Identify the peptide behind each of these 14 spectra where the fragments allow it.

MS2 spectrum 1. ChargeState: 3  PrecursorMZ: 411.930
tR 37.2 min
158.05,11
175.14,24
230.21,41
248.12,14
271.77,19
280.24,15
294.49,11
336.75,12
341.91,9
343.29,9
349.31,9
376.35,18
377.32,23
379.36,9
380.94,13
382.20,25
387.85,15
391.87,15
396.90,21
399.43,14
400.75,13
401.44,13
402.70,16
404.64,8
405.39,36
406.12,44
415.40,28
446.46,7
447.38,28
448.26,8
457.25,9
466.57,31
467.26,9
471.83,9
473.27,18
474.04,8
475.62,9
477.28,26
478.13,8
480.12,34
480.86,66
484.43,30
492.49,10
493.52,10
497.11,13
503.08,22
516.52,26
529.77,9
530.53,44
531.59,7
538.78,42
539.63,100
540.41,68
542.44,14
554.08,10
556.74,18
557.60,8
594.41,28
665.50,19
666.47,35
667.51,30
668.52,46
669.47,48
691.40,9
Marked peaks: 376.35 y1 | 380.94 y5^2+ or b5^2+ | 473.27 y2 or b2
Peptide call: [TMT6plex]-SRSLSPK[TMT6plex] at M+1 (low); else [TMT6plex]-ATAERVK[TMT6plex] at M+1 (very low)
Another sequence also explains some of the peaks.
Measured neutral mass: 1232.768 Da (M+1 peak)

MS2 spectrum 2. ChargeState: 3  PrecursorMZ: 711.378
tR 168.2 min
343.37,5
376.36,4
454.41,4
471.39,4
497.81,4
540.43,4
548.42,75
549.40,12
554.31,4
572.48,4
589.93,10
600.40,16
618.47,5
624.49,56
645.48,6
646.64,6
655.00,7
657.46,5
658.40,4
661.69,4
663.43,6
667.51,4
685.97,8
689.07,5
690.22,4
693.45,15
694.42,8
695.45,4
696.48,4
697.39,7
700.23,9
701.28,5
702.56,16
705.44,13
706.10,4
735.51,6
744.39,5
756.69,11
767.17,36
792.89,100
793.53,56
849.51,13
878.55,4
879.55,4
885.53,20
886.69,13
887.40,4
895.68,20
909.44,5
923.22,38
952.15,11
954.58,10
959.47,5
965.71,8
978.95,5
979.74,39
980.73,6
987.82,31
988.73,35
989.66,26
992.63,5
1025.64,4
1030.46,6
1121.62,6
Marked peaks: -
Peptide call: no peptide assigned
Measured neutral mass: 2131.112 Da

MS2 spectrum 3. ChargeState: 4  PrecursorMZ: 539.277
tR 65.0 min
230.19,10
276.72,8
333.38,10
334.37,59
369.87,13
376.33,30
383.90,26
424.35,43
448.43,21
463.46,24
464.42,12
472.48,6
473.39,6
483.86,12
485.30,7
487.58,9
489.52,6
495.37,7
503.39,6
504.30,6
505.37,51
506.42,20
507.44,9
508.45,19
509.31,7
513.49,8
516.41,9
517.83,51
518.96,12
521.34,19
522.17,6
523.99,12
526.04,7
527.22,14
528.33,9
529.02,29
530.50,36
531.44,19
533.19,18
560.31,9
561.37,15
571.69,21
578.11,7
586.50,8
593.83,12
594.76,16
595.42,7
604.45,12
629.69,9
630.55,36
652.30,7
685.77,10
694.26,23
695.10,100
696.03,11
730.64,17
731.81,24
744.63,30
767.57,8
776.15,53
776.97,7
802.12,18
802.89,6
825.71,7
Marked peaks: -
Peptide call: no peptide assigned
Measured neutral mass: 2153.079 Da

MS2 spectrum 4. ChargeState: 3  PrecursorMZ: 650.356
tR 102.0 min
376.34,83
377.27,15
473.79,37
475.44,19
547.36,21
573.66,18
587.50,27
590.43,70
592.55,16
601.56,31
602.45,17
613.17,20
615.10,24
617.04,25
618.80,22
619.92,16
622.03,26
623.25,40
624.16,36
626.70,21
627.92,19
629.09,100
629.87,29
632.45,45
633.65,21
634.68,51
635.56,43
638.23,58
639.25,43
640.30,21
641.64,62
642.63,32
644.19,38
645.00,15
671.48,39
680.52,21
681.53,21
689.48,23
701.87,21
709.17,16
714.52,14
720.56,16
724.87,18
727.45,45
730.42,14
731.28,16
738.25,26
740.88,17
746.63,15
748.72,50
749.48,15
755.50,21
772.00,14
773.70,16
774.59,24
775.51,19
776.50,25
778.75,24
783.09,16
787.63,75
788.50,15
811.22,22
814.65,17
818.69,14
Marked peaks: 376.34 y1 | 475.44 y2 | 590.43 y3 | 689.48 y4 | 776.50 y5 | 601.56 y10^2+ | 811.22 y14^2+ | 547.36 b5 | 587.50 b12^2+ | 680.52 b14^2+ | 787.63 b16^2+ | 730.42 b7-18 | 377.27 y1 isotope
Peptide call: SLQAFSNPSAGISVDVK[TMT6plex] (high)
Elemental formula: C83[13C]4H142N21[15N]O28
Theoretical neutral mass: 1948.0468 Da
Protein match: 5'-3' exonuclease PLD4 (Pld4, Q8BG07)
Species: Mus musculus
Measured neutral mass: 1948.046 Da

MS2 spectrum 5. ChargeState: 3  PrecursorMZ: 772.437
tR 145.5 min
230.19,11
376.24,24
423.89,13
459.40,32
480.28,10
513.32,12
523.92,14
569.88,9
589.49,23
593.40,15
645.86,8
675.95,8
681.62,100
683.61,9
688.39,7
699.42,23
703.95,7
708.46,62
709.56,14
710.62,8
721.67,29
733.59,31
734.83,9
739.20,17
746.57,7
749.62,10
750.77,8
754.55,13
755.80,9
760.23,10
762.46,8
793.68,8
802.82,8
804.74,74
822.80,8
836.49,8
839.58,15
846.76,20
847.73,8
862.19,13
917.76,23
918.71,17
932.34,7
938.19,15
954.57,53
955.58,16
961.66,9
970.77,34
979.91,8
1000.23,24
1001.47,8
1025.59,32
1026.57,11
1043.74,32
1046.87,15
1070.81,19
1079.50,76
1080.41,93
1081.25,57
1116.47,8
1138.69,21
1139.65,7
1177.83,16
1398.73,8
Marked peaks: 376.24 y1 | 733.59 y2 | 846.76 y3 | 423.89 y3^2+ | 917.76 y4 | 459.40 y4^2+ | 1046.87 y5 | 523.92 y5^2+ | 1177.83 y6 | 589.49 y6^2+ | 645.86 y7^2+ | 681.62 y8^2+ | 739.20 y9^2+ | 804.74 y10^2+ | 862.19 y11^2+ | 1000.23 y13^2+ | 480.28 b2 | 593.40 b3 | 708.46 b4 | 839.58 b5 | 954.57 b6 | 1025.59 b7 | 513.32 b7^2+ | 1138.69 b8 | 569.88 b8^2+ | 1398.73 b10 | 970.77 b13^2+ | 961.66 b13-18^2+ | 709.56 b4 isotope | 847.73 y3 isotope | 955.58 b6 isotope | 1026.57 b7 isotope | 1139.65 b8 isotope
Peptide call: [TMT6plex]-SYLN[Deamidated]MDAIMEAIK[TMT6plex]K[TMT6plex] (high)
Elemental formula: C95[13C]12H178N19[15N]3O29S2
Theoretical neutral mass: 2314.2885 Da
Protein match: Propionyl-CoA carboxylase alpha chain, mitochondrial (Pcca, Q91ZA3)
Species: Mus musculus
Measured neutral mass: 2314.289 Da

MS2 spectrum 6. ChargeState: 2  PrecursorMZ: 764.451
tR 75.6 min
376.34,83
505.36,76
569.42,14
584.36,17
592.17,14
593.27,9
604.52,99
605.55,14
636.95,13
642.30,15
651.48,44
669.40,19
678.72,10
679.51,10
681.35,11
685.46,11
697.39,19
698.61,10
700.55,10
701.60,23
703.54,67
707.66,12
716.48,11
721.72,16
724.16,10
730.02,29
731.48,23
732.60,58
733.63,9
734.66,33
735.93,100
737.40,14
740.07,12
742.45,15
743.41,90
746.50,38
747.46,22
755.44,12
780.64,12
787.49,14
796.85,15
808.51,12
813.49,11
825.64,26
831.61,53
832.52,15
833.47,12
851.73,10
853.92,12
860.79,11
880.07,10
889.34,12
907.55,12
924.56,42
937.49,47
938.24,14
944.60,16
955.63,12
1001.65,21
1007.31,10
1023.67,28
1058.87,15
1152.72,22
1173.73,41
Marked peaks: 376.34 y1 | 505.36 y2 | 604.52 y3 | 703.54 y4 | 831.61 y5 | 944.60 y6 | 1001.65 y7 | 1173.73 y9 | 651.48 y10^2+ | 584.36 b6 | 697.39 b7 | 825.64 b8 | 924.56 b9 | 1023.67 b10 | 1152.72 b11 | 685.46 y4-18 | 679.51 b7-18 | 808.51 b8-17 | 907.55 b9-17 | 755.44 prec-18^2+ | 605.55 y3 isotope | 832.52 y5 isotope
Peptide call: ILQDGGLQVVEK[TMT6plex] (high)
Elemental formula: C65[13C]4H119N16[15N]O21
Theoretical neutral mass: 1526.8871 Da
Protein match: D-3-phosphoglycerate dehydrogenase (Phgdh, Q61753)
Species: Mus musculus
Measured neutral mass: 1526.887 Da

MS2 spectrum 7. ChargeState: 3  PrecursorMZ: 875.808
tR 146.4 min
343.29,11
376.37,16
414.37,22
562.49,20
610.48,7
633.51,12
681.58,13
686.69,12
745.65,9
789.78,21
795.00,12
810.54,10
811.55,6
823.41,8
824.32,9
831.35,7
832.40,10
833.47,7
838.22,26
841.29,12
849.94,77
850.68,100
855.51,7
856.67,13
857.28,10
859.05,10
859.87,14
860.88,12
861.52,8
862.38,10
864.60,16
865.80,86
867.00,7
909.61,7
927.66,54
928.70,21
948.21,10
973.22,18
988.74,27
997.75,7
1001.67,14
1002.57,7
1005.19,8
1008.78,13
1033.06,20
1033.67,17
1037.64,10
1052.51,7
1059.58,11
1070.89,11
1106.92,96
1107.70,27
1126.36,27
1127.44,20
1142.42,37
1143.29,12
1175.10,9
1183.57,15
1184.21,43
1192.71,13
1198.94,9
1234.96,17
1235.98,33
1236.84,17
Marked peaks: 376.37 y1 | 610.48 y3 | 681.58 y4 | 832.40 y5 | 1059.58 y8 | 686.69 y12^2+ | 849.94 y15^2+ | 1001.67 y18^2+ | 1106.92 y20^2+ | 1142.42 y21^2+ | 343.29 b1 | 414.37 b2 | 927.66 b7 | 973.22 b18^2+ | 1008.78 b19^2+ | 1052.51 b20^2+ | 909.61 b7-18 | 928.70 b7 isotope
Peptide call: [TMT6plex]-LAPITSDPTEAAAVGAVEASFK[TMT6plex] with a sodium ion in place of a proton (+21.982 Da) (unlocalised) (fairly high)
Protein match: Pyruvate kinase PKM (Pkm, P52480)
Species: Mus musculus
Measured neutral mass: 2624.402 Da

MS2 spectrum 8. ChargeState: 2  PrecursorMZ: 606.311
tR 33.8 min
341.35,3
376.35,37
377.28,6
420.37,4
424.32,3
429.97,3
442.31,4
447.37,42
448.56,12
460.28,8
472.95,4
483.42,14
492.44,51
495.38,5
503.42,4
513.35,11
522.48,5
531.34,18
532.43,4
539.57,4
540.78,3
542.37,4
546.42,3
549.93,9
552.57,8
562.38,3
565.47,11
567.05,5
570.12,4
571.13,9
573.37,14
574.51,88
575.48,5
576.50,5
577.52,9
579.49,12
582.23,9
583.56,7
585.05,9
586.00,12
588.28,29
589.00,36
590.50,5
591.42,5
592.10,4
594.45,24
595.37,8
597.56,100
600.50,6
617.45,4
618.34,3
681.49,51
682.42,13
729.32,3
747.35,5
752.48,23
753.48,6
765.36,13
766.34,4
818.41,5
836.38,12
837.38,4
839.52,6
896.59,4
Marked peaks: 376.35 y1 | 447.37 y2 | 594.45 y3 | 681.49 y4 | 752.48 y5 | 839.52 y6 | 896.59 y7 | 492.44 y8^2+ | 549.93 y9^2+ | 460.28 b5 | 531.34 b6 | 618.34 b7 | 765.36 b8 | 836.38 b9 | 483.42 y8-18^2+ | 442.31 b5-18 | 513.35 b6-18 | 747.35 b8-18 | 818.41 b9-18 | 597.56 prec-18^2+ | 377.28 y1 isotope | 448.56 y2 isotope | 532.43 b6 isotope | 595.37 y3 isotope | 682.42 y4 isotope | 753.48 y5 isotope | 766.34 b8 isotope | 837.38 b9 isotope
Peptide call: LDSGSASM[Oxidation]AK[TMT6plex] (high)
Elemental formula: C46[13C]4H87N12[15N]O19S
Theoretical neutral mass: 1210.6066 Da
Protein match: Long-chain specific acyl-CoA dehydrogenase, mitochondrial (Acadl, P51174)
Species: Mus musculus
Measured neutral mass: 1210.607 Da

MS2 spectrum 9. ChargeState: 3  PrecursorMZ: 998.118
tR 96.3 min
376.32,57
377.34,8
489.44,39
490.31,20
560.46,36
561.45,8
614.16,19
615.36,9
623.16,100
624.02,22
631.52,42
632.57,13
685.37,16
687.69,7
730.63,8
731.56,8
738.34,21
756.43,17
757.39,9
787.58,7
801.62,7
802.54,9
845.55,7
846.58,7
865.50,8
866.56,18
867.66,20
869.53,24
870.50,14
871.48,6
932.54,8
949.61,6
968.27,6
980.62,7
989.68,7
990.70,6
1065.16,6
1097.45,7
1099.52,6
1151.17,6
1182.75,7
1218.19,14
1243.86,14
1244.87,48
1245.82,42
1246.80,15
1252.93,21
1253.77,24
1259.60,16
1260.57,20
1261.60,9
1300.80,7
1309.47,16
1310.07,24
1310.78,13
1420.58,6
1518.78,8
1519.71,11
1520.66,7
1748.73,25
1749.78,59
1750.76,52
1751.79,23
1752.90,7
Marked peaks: 376.32 y1 | 489.44 y2 | 560.46 y3 | 631.52 y4 | 730.63 y5 | 845.55 y6 | 932.54 y7 | 989.68 y8 | 1244.87 y11 | 623.16 y11^2+ | 687.69 y12^2+ | 738.34 y13^2+ | 787.58 y14^2+ | 867.66 y15^2+ | 865.50 b7 | 1259.60 b10 | 1518.78 b12 | 1748.73 b14 | 1252.93 b23^2+ | 1309.47 b24^2+ | 801.62 b13-18^2+ | 1243.86 b23-18^2+ or y21-17^2+ | 377.34 y1 isotope | 561.45 y3 isotope | 632.57 y4 isotope | 1245.82 y11 isotope
Peptide call: MTEQPMM[Oxidation]C[Carbamidomethyl]AYC[Carbamidomethyl]VTEPSAGSDVAAIK[TMT6plex] (low); else MTEQPM[Oxidation]MC[Carbamidomethyl]AYC[Carbamidomethyl]VTEPSAGSDVAAIK[TMT6plex] (very low); else M[Oxidation]TEQPMMC[Carbamidomethyl]AYC[Carbamidomethyl]VTEPSAGSDVAAIK[TMT6plex] (very low)
Too few site-determining ions to place the modification firmly.
Protein match: Medium-chain specific acyl-CoA dehydrogenase, mitochondrial (Acadm, P45952)
Species: Mus musculus
Measured neutral mass: 2991.332 Da

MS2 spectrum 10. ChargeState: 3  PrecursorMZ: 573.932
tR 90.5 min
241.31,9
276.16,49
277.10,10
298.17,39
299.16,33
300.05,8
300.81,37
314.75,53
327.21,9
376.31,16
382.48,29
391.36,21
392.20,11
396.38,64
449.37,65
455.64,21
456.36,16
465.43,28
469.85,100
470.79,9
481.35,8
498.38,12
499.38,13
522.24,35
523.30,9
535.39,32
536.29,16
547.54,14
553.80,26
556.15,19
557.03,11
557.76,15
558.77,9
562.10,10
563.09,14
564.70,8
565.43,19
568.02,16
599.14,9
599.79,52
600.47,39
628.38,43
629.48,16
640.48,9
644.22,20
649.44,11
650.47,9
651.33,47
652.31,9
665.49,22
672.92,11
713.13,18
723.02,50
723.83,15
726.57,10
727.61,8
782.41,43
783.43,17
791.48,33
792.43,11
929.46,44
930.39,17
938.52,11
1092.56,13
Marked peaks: 276.16 y2 | 391.36 y3 | 522.24 y4 | 651.33 y5 | 782.41 y6 | 929.46 y7 | 465.43 y7^2+ | 1092.56 y8 | 481.35 b2 | 241.31 b2^2+ | 628.38 b3 | 314.75 b3^2+ | 791.48 b4 | 396.38 b4^2+ | 938.52 b5 | 469.85 b5^2+ | 535.39 b6^2+ | 599.79 b7^2+ | 665.49 b8^2+ | 723.02 b9^2+ | 456.36 y7-18^2+ | 568.02 prec-18^3+ | 523.30 y4 isotope | 629.48 b3 isotope | 652.31 y5 isotope | 783.43 y6 isotope | 792.43 b4 isotope | 930.39 y7 isotope
Peptide call: [TMT6plex]-HNFYFMEMN[Deamidated]TR (high)
Elemental formula: C74[13C]4H111N18[15N]O21S2
Theoretical neutral mass: 1718.7748 Da
Protein match: Methylcrotonoyl-CoA carboxylase subunit alpha, mitochondrial (Mccc1, Q99MR8)
Species: Mus musculus
Measured neutral mass: 1718.774 Da

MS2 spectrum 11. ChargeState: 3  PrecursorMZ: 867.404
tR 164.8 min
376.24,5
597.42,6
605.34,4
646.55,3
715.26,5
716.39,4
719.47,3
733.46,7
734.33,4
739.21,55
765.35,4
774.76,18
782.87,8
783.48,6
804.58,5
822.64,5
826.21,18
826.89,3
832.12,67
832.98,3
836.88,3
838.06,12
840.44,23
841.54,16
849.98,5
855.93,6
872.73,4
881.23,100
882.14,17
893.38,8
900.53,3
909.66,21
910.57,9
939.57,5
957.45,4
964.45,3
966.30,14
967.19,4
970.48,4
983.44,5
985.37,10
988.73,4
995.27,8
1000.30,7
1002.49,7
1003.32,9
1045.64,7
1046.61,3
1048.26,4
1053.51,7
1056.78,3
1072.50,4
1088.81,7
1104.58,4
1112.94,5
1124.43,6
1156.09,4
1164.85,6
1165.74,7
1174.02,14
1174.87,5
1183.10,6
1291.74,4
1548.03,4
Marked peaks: 597.42 y6 | 783.48 y7 | 840.44 y8 | 939.57 y9 | 1053.51 y10 | 1124.43 y11 | 605.34 b3 | 719.47 b4 | 1045.64 b6 | 1291.74 b8 | 739.21 b10^2+ | 774.76 b11^2+ | 881.23 b13^2+ | 909.66 b14^2+ | 1002.49 b15^2+ | 1174.02 b19-18^2+ or b19-17^2+ | 841.54 y8 isotope | 1046.61 b6 isotope
Peptide call: [TMT6plex]-VYINYYDMNAANVGWN[Deamidated]GSTFA (fairly high)
Elemental formula: C116[13C]4H167N26[15N]O36S
Theoretical neutral mass: 2599.1892 Da
Protein match: Macrophage migration inhibitory factor (Mif, P34884)
Species: Mus musculus
Measured neutral mass: 2599.190 Da

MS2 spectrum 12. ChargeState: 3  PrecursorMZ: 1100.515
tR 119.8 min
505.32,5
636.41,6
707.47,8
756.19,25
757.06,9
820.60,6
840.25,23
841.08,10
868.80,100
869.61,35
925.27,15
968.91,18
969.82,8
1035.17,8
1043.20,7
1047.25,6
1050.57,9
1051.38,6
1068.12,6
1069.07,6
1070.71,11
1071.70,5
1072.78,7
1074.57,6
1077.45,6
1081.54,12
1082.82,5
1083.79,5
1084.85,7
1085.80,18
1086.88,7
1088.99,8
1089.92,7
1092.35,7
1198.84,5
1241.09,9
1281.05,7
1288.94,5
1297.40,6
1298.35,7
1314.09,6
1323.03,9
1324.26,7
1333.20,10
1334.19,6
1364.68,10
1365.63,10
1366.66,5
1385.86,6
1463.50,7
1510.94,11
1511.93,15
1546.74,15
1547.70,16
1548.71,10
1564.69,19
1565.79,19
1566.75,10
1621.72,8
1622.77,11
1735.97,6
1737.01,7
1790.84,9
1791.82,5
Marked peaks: 505.32 y2 | 636.41 y3 | 707.47 y4 | 820.60 y5 | 1070.71 y7 | 1198.84 y8 | 1510.94 y11 | 756.19 y11^2+ | 840.25 y13^2+ | 1735.97 y14 | 868.80 y14^2+ | 925.27 y15^2+ | 968.91 y16^2+ | 1085.80 y18^2+ | 1364.68 b12 | 1564.69 b14 | 1621.72 b15 | 1297.40 b24^2+ | 1546.74 b14-18 | 1547.70 b14-17 | 1071.70 y7 isotope | 1365.63 b12 isotope | 1548.71 b14-17 isotope | 1565.79 b14 isotope | 1737.01 y14 isotope
Peptide call: NSMHVDMADEAYSIGPAPSQQSYLAMEK[TMT6plex] (fairly high)
Elemental formula: C138[13C]4H220N35[15N]O48S3
Theoretical neutral mass: 3298.5147 Da
Protein match: Methylcrotonoyl-CoA carboxylase subunit alpha, mitochondrial (Mccc1, Q99MR8)
Species: Mus musculus
Measured neutral mass: 3298.523 Da

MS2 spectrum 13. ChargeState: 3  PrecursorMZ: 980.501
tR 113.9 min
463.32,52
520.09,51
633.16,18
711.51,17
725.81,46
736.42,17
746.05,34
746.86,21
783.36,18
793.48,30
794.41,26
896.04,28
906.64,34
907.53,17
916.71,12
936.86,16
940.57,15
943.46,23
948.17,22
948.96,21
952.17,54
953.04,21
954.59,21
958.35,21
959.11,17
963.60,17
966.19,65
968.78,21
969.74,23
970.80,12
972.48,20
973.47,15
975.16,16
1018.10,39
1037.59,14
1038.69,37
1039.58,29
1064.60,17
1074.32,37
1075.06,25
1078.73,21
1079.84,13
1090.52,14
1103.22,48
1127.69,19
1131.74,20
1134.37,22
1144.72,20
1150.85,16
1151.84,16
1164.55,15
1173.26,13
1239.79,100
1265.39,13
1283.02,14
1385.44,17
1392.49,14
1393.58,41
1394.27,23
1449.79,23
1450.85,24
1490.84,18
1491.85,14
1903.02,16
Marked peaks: 463.32 y2 | 736.42 y5 | 793.48 y6 | 906.64 y7 | 1037.59 y8 | 1150.85 y9 | 1393.58 y12 | 1490.84 y13 | 746.05 y13^2+ | 1038.69 b6 | 520.09 b6^2+ | 633.16 b8^2+ | 1449.79 b10 | 725.81 b10^2+ | 1903.02 b15 | 1074.32 b17^2+ | 1283.02 b22^2+ | 907.53 y7 isotope | 1039.58 b6 isotope | 1450.85 b10 isotope | 1491.85 y13 isotope
Peptide call: [TMT6plex]-FYLNRDPEGQPGGELMLGGTDSK[TMT6plex] (high)
Elemental formula: C123[13C]8H205N31[15N]2O41S
Theoretical neutral mass: 2938.4901 Da
Measured neutral mass: 2938.481 Da

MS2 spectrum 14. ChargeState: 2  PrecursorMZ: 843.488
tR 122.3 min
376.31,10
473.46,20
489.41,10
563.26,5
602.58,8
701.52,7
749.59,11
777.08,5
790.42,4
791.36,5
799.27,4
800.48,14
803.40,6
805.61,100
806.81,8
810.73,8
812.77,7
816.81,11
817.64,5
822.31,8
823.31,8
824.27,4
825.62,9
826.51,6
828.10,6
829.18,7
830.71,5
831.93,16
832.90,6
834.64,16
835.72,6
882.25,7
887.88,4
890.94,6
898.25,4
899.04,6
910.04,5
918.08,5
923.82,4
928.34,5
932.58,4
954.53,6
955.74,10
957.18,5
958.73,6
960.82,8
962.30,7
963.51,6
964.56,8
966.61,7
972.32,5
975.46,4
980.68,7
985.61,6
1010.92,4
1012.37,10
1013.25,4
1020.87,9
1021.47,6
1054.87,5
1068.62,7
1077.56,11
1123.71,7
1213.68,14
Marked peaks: 376.31 y1 | 473.46 y2 | 701.52 y4 | 800.48 y5 | 1123.71 y8 | 563.26 b5 | 985.61 b9 | 1213.68 b11 | 834.64 prec-18^2+
Peptide call: NFVDSPIIVDIPK[TMT6plex] (low)
Measured neutral mass: 1684.961 Da

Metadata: Sample: Mus musculus. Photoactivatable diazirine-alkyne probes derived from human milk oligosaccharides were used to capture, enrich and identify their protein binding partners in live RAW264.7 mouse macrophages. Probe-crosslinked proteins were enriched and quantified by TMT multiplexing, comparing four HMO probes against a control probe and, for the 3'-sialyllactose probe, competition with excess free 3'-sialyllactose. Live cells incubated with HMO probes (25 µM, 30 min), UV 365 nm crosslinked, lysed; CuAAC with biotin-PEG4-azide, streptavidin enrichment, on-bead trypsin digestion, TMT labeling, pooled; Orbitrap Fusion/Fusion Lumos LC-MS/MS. Experimental condition: strain: RAW 264.7; material: macrophage cells; extract: streptavidin enrichment of probe-crosslinked proteins. Proteolysis was carried out with trypsin. The experiment used CID for fragmentation. The fragment scans are low resolution (about ±0.5 m/z).